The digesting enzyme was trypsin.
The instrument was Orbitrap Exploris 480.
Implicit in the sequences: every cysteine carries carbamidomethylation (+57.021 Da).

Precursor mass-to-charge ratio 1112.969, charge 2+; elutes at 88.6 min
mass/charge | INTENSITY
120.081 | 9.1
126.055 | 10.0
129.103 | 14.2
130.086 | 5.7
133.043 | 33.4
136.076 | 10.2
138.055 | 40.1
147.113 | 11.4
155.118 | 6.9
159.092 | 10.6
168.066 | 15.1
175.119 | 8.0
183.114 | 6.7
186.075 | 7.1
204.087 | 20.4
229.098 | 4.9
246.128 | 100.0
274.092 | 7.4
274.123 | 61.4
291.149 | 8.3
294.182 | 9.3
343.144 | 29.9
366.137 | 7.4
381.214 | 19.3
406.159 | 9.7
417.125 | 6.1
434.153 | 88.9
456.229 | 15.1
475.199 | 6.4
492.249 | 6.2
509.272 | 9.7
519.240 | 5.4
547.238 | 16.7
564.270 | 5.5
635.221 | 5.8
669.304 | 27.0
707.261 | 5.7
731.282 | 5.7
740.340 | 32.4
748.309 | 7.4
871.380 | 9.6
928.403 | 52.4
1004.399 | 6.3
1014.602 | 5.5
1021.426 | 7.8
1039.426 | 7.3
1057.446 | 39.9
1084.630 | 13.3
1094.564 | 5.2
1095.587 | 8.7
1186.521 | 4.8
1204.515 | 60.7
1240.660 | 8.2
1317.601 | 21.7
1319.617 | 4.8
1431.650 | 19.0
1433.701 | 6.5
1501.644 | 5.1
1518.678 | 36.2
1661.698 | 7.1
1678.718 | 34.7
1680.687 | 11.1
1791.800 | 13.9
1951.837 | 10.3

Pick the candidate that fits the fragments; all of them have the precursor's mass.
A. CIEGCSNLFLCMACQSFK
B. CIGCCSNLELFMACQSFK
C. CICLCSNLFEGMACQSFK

C: CICLCSNLFEGMACQSFK. Ion types: b and y; matched: 11 for A, 9 for B and 21 for C.

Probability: 99%
Assignments: {"a2": 246.128, "b3": 434.153, "b2": 274.123, "y10": 1204.515, "y8": 928.403, "y9": 1057.446, "y13": 1518.678, "y14": 1678.718, "a1": 133.043, "y6": 740.340, "y5": 669.304, "y11": 1317.601, "y3": 381.214, "y12": 1431.650, "b4": 547.238, "y1-H2O": 129.103, "y15": 1791.800, "y1": 147.113, "y16": 1951.837, "y4": 509.272, "a3": 406.159, "y7": 871.380, "y2": 294.182, "immonium F": 120.081, "b8": 1021.426, "y9-H2O": 1039.426, "int(LCSN)": 475.199, "b8-NH3": 1004.399, "y4-NH3": 492.249, "b5": 707.261, "y1-NH3": 130.086, "a4": 519.240, "y13-NH3": 1501.644}